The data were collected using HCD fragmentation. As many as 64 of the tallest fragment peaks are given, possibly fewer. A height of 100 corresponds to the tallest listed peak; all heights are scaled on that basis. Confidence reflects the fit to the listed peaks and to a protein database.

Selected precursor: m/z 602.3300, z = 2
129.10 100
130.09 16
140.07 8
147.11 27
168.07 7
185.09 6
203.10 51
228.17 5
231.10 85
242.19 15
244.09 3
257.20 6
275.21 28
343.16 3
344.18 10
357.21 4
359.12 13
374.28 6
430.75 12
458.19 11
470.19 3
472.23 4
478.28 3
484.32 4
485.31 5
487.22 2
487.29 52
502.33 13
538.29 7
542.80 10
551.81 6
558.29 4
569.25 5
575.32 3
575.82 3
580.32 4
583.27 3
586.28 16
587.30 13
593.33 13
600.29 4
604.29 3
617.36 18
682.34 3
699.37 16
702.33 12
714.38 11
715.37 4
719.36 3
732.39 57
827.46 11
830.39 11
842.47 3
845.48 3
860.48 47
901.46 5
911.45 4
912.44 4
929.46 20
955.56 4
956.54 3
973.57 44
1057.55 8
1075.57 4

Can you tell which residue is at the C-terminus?
Lysine, symbol K.

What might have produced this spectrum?
TELKDDQVKK
Chance of being right: 99%

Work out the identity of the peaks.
{"y1+": 147.11, "y2+": 275.21, "y3+": 374.28, "y4+": 502.33, "y5+": 617.36, "y6+": 732.39, "y7+": 860.48, "y7++": 430.75, "y8+": 973.57, "y8++": 487.29, "y9++": 551.81, "b2+": 231.10, "b3+": 344.18, "b5+": 587.30, "b6+": 702.33, "b7+": 830.39, "b8+": 929.46, "b9+": 1057.55, "y1-H2O+": 129.10, "y1-NH3+": 130.09, "y2-H2O+": 257.20, "y4-H2O+": 484.32, "y4-NH3+": 485.31, "y6-H2O+": 714.38, "y7-H2O+": 842.47, "y8-H2O+": 955.56, "y8-NH3+": 956.54, "y8-H2O++": 478.28, "y9-H2O++": 542.80, "b8-H2O+": 911.45, "a2+": 203.10, "a8+": 901.46, "p-H2O++": 593.33, "int VK": 228.17, "int LK": 242.19, "int DQ": 244.09, "int LKD": 357.21, "int DDQ": 359.12, "int DDQV": 458.19}

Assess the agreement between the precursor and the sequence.
Theory gives m/z 602.3326; the error is then -4.3 ppm.

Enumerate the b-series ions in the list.
b2, b3, b5, b6, b7, b8 and b9.

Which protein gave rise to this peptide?
Hexokinase-1 (HK1, P19367), residues 12 to 21.